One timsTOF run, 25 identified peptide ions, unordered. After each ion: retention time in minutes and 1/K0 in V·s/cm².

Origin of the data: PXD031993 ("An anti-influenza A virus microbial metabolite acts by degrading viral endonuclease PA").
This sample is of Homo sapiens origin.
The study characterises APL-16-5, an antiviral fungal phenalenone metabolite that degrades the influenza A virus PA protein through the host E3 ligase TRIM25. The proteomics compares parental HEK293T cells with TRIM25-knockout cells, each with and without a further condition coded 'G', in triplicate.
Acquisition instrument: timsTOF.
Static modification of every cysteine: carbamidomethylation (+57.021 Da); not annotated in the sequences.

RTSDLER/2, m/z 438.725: 8.7 min, 1/K0 0.792
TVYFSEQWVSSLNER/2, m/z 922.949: 65.9 min, 1/K0 1.144
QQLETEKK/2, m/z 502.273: 5.9 min, 1/K0 0.830
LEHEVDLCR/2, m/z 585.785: 15.4 min, 1/K0 0.922
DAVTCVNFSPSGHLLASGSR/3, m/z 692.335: 47.5 min, 1/K0 0.897
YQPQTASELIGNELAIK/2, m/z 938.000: 61.9 min, 1/K0 1.155
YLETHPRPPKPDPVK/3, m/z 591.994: 12.5 min, 1/K0 0.903
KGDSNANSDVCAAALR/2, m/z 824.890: 14.5 min, 1/K0 1.062
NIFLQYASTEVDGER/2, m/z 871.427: 59.9 min, 1/K0 1.091
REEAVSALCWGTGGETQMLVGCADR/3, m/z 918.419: 58.8 min, 1/K0 0.990
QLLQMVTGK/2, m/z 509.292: 41.7 min, 1/K0 0.850
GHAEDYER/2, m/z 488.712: 6.8 min, 1/K0 0.841
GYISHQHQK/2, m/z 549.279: 1.3 min, 1/K0 0.877
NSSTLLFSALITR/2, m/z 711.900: 76.6 min, 1/K0 1.027
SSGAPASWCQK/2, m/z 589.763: 14.4 min, 1/K0 0.904
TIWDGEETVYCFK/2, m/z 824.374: 59.4 min, 1/K0 1.076
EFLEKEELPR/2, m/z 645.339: 30.1 min, 1/K0 0.973
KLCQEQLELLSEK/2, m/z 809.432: 37.5 min, 1/K0 1.077
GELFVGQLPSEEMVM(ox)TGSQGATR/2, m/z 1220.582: 62.1 min, 1/K0 1.287
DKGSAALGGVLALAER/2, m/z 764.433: 59.3 min, 1/K0 1.052
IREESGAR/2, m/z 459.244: 1.8 min, 1/K0 0.817
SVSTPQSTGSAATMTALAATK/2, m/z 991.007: 40.0 min, 1/K0 1.200
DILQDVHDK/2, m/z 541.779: 23.6 min, 1/K0 0.887
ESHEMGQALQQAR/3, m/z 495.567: 12.6 min, 1/K0 0.784
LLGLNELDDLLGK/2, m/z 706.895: 83.9 min, 1/K0 1.014